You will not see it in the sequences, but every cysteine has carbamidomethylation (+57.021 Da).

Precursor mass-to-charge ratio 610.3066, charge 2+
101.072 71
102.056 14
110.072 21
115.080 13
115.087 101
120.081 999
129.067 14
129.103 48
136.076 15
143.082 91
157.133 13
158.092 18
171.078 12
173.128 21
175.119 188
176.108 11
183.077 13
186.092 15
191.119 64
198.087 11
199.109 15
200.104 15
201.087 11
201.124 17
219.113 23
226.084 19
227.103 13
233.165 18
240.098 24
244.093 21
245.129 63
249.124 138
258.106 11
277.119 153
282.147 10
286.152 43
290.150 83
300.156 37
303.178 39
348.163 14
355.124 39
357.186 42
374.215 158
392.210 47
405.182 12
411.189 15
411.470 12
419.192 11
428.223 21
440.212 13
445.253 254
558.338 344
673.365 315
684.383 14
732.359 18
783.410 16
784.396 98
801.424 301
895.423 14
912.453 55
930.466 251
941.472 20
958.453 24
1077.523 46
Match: AAFEQDLAAQR
ID confidence: very strong, 99%
Modifications: none; Share of listed intensity explained: 86%; Protein match: ELK domain-containing protein (NCU04826, Q7S6K9); Species: Neurospora crassa; Measured neutral mass: 1218.599 Da
Labelled peaks: 175.12 (y1 +R) | 303.18 (y2 +Q) | 374.22 (y3 +A) | 445.25 (y4 +A) | 558.34 (y5 +L) | 673.37 (y6 +D) | 801.42 (y7 +Q) | 930.47 (y8 +E) | 143.08 (b2 +AA) | 290.15 (b3 +F) | 419.19 (b4 +E) | 158.09 (y1-NH3) | 286.15 (y2-NH3) | 357.19 (y3-NH3) | 428.22 (y4-NH3) | 783.41 (y7-H2O) | 784.40 (y7-NH3) | 392.21 (y7-H2O++) | 912.45 (y8-H2O) | 115.09 (a2) | 191.12 (int. AF-CO) | 200.10 (int. AQ) | 219.11 (int. AF) | 244.09 (int. QD) | 249.12 (int. FE-CO) | 277.12 (int. FE) | 300.16 (int. DLA) | 101.07 (imm Q) | 102.06 (imm E) | 120.08 (imm F)

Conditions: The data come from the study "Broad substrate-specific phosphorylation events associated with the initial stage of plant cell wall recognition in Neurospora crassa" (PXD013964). The sample under study is from Neurospora crassa. Recorded for this sample: strain: FGSC 2489; genotype: wild type; medium: Vogel's salts, pre-grown on 2% sucrose; treatment: D-xylose; dose: 2 mM; time: 2 minute. Enzymatic digestion was performed using trypsin. The mass spectrometer was Q Exactive.